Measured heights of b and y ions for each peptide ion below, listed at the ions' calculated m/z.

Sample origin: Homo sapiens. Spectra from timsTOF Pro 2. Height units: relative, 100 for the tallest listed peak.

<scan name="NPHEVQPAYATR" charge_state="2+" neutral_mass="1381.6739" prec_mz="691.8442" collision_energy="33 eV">
<peaks>
<pt mz="349.1619" i="68" assignment="b3"/>
<pt mz="478.2045" i="84" assignment="b4"/>
<pt mz="577.2729" i="71" assignment="b5"/>
<pt mz="581.3042" i="100" assignment="y5"/>
<pt mz="678.3569" i="16" assignment="y6"/>
<pt mz="705.3315" i="68" assignment="b6"/>
<pt mz="806.4155" i="83" assignment="y7"/>
<pt mz="905.4839" i="57" assignment="y8"/>
<pt mz="1034.5265" i="59" assignment="y9"/>
<pt mz="1171.5854" i="43" assignment="y10"/>
</peaks>
</scan>

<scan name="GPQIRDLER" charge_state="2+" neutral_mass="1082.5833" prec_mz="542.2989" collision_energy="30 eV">
<peaks>
<pt mz="283.1401" i="56" assignment="b3"/>
<pt mz="304.1616" i="44" assignment="y2"/>
<pt mz="396.2242" i="45" assignment="b4"/>
<pt mz="417.2456" i="30" assignment="y3"/>
<pt mz="532.2725" i="67" assignment="y4"/>
<pt mz="552.3253" i="29" assignment="b5"/>
<pt mz="667.3522" i="100" assignment="b6"/>
<pt mz="688.3737" i="32" assignment="y5"/>
<pt mz="780.4363" i="7" assignment="b7"/>
<pt mz="801.4577" i="35" assignment="y6"/>
<pt mz="909.4789" i="49" assignment="b8"/>
</peaks>
</scan>

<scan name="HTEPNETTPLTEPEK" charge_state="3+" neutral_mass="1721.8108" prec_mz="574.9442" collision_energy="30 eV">
<peaks>
<pt mz="239.1139" i="19" assignment="b2"/>
<pt mz="276.1554" i="14" assignment="y2"/>
<pt mz="368.1565" i="7" assignment="b3"/>
<pt mz="373.2082" i="15" assignment="y3"/>
<pt mz="405.1748" i="5" assignment="b7^2+"/>
<pt mz="407.2213" i="47" assignment="y7^2+"/>
<pt mz="455.6987" i="20" assignment="b8^2+"/>
<pt mz="465.2092" i="12" assignment="b4"/>
<pt mz="502.2508" i="19" assignment="y4"/>
<pt mz="579.2521" i="12" assignment="b5"/>
<pt mz="603.2985" i="41" assignment="y5"/>
<pt mz="678.3381" i="16" assignment="y12^2+"/>
<pt mz="708.2947" i="25" assignment="b6"/>
<pt mz="716.3825" i="36" assignment="y6"/>
<pt mz="809.3424" i="14" assignment="b7"/>
<pt mz="813.4352" i="100" assignment="y7"/>
<pt mz="910.3901" i="13" assignment="b8"/>
<pt mz="914.4829" i="18" assignment="y8"/>
<pt mz="1015.5306" i="11" assignment="y9"/>
</peaks>
</scan>

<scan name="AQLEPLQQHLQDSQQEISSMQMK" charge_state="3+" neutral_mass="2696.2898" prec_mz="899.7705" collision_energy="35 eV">
<peaks>
<pt mz="313.1870" i="68" assignment="b3"/>
<pt mz="406.2119" i="51" assignment="y3"/>
<pt mz="442.2296" i="65" assignment="b4"/>
<pt mz="624.2844" i="29" assignment="y5"/>
<pt mz="643.8462" i="41" assignment="b11^2+"/>
<pt mz="648.7997" i="34" assignment="y11^2+"/>
<pt mz="652.3665" i="18" assignment="b6"/>
<pt mz="701.3597" i="39" assignment="b12^2+"/>
<pt mz="711.3164" i="50" assignment="y6"/>
<pt mz="780.4250" i="29" assignment="b7"/>
<pt mz="824.4005" i="62" assignment="y7"/>
<pt mz="826.8846" i="65" assignment="y14^2+"/>
<pt mz="872.9343" i="32" assignment="b15^2+"/>
<pt mz="937.4556" i="49" assignment="b16^2+"/>
<pt mz="953.4431" i="36" assignment="y8"/>
<pt mz="959.4433" i="71" assignment="y16^2+"/>
<pt mz="1037.5137" i="51" assignment="b18^2+"/>
<pt mz="1081.5016" i="29" assignment="y9"/>
<pt mz="1128.5410" i="100" assignment="y19^2+"/>
<pt mz="1193.0623" i="65" assignment="y20^2+"/>
<pt mz="1209.5602" i="21" assignment="y10"/>
<pt mz="1249.6044" i="74" assignment="y21^2+"/>
<pt mz="1286.6852" i="35" assignment="b11"/>
</peaks>
</scan>